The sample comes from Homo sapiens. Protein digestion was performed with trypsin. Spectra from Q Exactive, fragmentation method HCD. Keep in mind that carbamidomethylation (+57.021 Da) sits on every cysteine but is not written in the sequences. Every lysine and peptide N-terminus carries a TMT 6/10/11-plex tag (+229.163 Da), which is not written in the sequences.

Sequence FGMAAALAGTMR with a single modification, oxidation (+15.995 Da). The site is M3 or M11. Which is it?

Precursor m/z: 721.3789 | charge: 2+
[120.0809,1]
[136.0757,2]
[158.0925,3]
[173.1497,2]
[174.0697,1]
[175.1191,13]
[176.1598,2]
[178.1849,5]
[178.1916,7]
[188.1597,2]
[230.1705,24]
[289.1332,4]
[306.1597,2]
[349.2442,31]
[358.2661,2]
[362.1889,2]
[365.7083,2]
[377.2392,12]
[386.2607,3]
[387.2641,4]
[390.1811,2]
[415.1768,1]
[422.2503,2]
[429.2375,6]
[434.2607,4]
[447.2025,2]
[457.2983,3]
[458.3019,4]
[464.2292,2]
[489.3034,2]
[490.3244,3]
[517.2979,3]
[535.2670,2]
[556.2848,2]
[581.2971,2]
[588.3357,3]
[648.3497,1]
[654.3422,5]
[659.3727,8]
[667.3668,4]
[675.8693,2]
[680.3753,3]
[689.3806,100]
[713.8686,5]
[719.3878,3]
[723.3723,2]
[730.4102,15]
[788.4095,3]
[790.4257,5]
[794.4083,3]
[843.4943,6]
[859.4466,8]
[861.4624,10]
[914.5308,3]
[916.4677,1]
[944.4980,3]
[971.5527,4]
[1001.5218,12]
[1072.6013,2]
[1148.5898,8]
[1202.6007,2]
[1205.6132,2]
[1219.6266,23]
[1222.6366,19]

The site turns out to be M3: FGM[+15.9949]AAALAGTMR. When tested against y8+ at 790.4257, b6+ at 794.4083 and y9+ at 861.4624, the placement at M3 holds and the placement at M11 does not.

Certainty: 99%
Peak annotations:
| m/z | ion |
|---|---|
| 689.38 | precursor-CH4SO++ |
| 349.24 | a1+ |
| 230.17 | tag ion |
| 730.41 | b6-CH4SO+ |
| 175.12 | y1+ |
| 1001.52 | y11-CH4SO+ |
| 377.24 | b1+ |
| 861.46 | y9+ |
| 659.37 | b5-CH4SO+ |
| 843.49 | b7-CH4SO+ |
| 790.43 | y8+ |
| 289.13 | y2-NH3+ |
| 434.26 | b2+ |
| 971.55 | b9-CH4SO+ |
| 914.53 | b8-CH4SO+ |
| 794.41 | b6+ |
| 517.30 | b3-CH4SO+ |
| 158.09 | y1-NH3+ |
| 588.34 | b4-CH4SO+ |
| 944.50 | y10-CH4SO+ |
| 719.39 | y7+ |
| 390.18 | y3-NH3+ |
| 306.16 | y2+ |
| 723.37 | b5+ |
| 1072.60 | b10-CH4SO+ |
| 447.20 | y4-NH3+ |
| 535.27 | y5+ |
| 464.23 | y4+ |
| 581.30 | b3+ |
| 648.35 | y6+ |
| 120.08 | immonium F |